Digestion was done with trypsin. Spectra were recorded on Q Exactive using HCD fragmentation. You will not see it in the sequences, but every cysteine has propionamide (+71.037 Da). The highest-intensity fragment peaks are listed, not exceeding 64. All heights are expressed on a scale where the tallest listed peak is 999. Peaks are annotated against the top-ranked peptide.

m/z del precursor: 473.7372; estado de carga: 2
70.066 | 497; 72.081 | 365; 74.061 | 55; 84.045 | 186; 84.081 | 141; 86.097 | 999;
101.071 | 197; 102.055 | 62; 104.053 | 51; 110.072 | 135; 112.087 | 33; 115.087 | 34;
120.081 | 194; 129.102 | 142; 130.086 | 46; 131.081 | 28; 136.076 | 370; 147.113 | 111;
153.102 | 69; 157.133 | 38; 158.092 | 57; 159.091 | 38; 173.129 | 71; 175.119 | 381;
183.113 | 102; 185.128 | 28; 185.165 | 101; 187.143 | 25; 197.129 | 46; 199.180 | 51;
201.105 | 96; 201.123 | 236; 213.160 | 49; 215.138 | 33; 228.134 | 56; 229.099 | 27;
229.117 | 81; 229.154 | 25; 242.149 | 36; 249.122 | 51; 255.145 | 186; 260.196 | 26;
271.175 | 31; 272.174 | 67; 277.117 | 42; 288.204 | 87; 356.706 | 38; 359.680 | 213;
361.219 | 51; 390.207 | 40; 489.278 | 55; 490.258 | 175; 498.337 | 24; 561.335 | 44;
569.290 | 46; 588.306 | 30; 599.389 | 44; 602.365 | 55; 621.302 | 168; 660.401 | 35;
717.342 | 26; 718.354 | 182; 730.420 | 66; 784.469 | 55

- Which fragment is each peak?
  70.066 → immonium P
72.081 → immonium V
84.045 → immonium E-H2O
86.097 → immonium L/I
102.055 → immonium E
104.053 → immonium M
112.087 → immonium R-NH3
158.092 → y1-NH3
175.119 → y1
201.105 → int. PM-CO
201.123 → a2
229.099 → int. PM
229.117 → b2
359.680 → y6++
361.219 → y3
490.258 → y4
621.302 → y5
718.354 → y6

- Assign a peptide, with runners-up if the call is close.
  LDPMESVR (very high, 98%)